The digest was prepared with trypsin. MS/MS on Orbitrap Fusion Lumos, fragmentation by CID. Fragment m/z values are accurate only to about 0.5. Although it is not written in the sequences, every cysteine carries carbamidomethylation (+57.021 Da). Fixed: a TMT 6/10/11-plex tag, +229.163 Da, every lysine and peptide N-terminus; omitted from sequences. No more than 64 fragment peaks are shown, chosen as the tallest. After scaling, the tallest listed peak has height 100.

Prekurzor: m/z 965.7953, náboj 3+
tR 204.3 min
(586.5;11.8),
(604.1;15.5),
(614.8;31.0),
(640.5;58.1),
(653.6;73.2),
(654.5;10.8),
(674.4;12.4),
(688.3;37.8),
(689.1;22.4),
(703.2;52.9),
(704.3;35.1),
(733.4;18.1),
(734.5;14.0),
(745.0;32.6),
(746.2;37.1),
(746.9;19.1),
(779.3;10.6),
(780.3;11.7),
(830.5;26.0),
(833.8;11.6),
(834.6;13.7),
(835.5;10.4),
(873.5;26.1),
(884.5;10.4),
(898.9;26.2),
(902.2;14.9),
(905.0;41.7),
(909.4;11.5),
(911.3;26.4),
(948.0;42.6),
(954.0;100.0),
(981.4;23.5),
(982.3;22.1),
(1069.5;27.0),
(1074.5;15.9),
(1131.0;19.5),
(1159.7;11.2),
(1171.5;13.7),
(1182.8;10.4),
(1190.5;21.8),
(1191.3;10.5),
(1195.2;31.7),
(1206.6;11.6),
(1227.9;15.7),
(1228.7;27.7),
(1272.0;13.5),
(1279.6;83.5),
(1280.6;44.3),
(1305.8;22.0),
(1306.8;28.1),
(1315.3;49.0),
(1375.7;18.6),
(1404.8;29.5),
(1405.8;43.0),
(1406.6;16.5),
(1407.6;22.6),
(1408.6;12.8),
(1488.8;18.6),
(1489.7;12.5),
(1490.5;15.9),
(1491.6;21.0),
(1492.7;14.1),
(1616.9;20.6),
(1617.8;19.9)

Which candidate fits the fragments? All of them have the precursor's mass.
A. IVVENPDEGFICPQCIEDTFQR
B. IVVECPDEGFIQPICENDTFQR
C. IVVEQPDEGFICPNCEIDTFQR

Option B.

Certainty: 99%
Ion assignments: [(780.3, "y(6)"), (909.4, "y(7)"), (1069.5, "y(8)"), (1182.8, "y(9)"), (1279.6, "y(10)"), (640.5, "y(10)^2"), (1407.6, "y(11)"), (834.6, "y(13)^2"), (1227.9, "y(20)^2"), (830.5, "b(5)"), (1171.5, "b(8)"), (1228.7, "b(9)"), (1375.7, "b(10)"), (1488.8, "b(11)"), (745.0, "b(11)^2"), (1616.9, "b(12)"), (905.0, "b(14)-H2O^2"), (1280.6, "y(10) iso1"), (1408.6, "y(11) iso1"), (1489.7, "b(11) iso1"), (1617.8, "b(12) iso1")]